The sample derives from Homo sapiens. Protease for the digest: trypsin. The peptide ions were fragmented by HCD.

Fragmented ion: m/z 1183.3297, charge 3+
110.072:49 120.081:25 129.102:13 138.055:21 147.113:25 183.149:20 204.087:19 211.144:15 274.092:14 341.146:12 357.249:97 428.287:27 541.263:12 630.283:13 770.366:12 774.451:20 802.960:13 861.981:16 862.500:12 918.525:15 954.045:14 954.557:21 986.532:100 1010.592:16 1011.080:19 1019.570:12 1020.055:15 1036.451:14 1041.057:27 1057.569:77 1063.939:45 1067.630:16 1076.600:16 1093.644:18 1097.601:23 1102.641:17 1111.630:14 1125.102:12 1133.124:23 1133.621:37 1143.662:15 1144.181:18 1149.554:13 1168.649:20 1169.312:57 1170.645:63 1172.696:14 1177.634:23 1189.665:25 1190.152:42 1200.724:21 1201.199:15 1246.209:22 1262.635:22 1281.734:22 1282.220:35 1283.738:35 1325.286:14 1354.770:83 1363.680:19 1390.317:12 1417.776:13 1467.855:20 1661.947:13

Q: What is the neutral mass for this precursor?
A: Using (m/z − 1.00728) × 3, the mass is 3546.967 Da.

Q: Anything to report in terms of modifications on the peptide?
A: Yes, report carbamylation on the N-terminus.

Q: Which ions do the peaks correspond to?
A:
imm(H)	110.072
imm(F)	120.081
y1-H2O	129.102
y1	147.113
int PL-CO	183.149
int PL	211.144
b3-H2O	341.146
y3	357.249
y4	428.287
int PSNLE	541.263
b7	770.366
y7	774.451
y15++	802.960
y9	986.532
b19++	1041.057
y10	1057.569
y30+++	1063.939
b20++	1097.601
b21++	1133.124
b21++ iso1	1133.621
y22++	1143.662
b10	1149.554
y11	1170.645
p-NH3+++	1177.634
b22++	1189.665
b23++	1246.209
b11	1262.635
b24++	1281.734
y12	1283.738
y25++	1325.286
y13	1354.770
b12	1363.680
y14	1467.855
y16	1661.947

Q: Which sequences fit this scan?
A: (+43.01)-SLDPSNLEHLITPLVTIGHIALLAPDQFAAPLK
Confidence in the match: 99%